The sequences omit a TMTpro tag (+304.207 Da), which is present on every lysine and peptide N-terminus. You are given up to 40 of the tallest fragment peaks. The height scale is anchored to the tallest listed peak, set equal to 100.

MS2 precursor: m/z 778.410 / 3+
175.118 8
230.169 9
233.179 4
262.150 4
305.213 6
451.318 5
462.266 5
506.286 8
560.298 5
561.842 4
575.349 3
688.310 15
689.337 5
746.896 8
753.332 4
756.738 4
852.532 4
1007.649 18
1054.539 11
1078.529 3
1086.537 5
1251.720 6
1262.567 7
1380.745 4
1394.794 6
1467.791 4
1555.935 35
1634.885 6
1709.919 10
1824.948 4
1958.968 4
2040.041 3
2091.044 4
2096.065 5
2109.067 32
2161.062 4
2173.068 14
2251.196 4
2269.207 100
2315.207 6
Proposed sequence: GM(+15.99)DELSEEDKLTVSR
Assignment confidence: 0.99
Next best: -
Chemical formula: C85[13C]14H167N21[15N]4O36S | Calculated mass: 2332.2077 Da | Backbone bonds with an ion: 11 of 14 | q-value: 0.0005 | Neutral mass: 2332.208 Da | Specificity: one end was not made by the enzyme
Assignments:
175.118	y(1)+
262.150	y(2)+
305.213	intact tag
462.266	y(4)+
560.298	b(3)-CH4SO+
561.842	y(7)++
575.349	y(5)+
689.337	b(4)-CH4SO+
753.332	b(4)+
1007.649	y(6)+
1251.720	y(8)+
1262.567	b(9)-CH4SO+
1467.791	y(10)+
1709.919	y(12)+
1824.948	y(13)+

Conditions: The sample originates from Mus musculus. The sample: strain: C57BL/6J; genotype: wild type; mixed in run: ages 6, 15, 24 and 30 months. Digest: trypsin. Instrument for these spectra: Orbitrap Fusion Lumos.